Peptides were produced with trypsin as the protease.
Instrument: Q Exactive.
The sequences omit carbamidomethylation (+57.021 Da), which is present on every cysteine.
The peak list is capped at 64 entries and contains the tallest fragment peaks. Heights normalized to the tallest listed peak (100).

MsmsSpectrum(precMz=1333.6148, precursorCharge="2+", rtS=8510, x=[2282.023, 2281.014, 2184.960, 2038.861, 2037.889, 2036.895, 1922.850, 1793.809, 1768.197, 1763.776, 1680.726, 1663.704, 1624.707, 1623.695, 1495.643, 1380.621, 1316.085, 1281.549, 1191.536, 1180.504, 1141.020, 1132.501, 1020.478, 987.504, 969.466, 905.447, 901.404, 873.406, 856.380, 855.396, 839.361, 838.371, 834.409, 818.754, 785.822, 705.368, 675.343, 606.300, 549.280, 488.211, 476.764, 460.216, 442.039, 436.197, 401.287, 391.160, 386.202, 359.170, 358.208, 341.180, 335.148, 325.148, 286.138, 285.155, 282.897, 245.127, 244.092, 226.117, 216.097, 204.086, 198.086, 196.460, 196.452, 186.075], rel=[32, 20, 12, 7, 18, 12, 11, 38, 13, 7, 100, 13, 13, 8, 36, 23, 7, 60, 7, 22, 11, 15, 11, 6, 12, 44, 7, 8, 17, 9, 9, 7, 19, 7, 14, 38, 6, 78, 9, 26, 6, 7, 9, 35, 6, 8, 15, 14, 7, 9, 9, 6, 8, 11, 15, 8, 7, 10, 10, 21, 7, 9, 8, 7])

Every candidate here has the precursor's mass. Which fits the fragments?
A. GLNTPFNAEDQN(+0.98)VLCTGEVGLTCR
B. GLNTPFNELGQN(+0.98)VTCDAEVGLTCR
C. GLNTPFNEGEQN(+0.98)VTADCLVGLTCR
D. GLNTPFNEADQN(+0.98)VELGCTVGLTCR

Answer: B
Compare the matched b and y ions: 13 for A, 23 for B, 14 for C and 14 for D.

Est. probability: 0.99
Fragment ions:
| m/z | ion |
|---|---|
| 198.086 | int NT-H2O |
| 216.097 | int NT |
| 244.092 | int NE |
| 245.127 | int PF |
| 285.155 | b3 |
| 286.138 | int EVG |
| 335.148 | y2 |
| 358.208 | a4 |
| 359.170 | int PFN |
| 386.202 | b4 |
| 391.160 | int FNE |
| 436.197 | y3 |
| 460.216 | int NTPF |
| 488.211 | int PFNE |
| 549.280 | y4 |
| 606.300 | y5 |
| 705.368 | y6 |
| 834.409 | y7 |
| 855.396 | b8-H2O |
| 856.380 | b8-NH3 |
| 873.406 | b8 |
| 905.447 | y8 |
| 969.466 | b9-NH3 |
| 1020.478 | y9 |
| 1132.501 | y20-NH3(2+) |
| 1141.020 | y20(2+) |
| 1180.504 | y10 |
| 1191.536 | y21(2+) |
| 1281.549 | y11 |
| 1380.621 | y12 |
| 1495.643 | y13 |
| 1623.695 | y14 |
| 1624.707 | y14+i |
| 1663.704 | y15-NH3 |
| 1680.726 | y15 |
| 1793.809 | y16 |
| 1922.850 | y17 |
| 2036.895 | y18 |
| 2037.889 | y18+i |
| 2281.014 | y20 |
| 2282.023 | y20+i |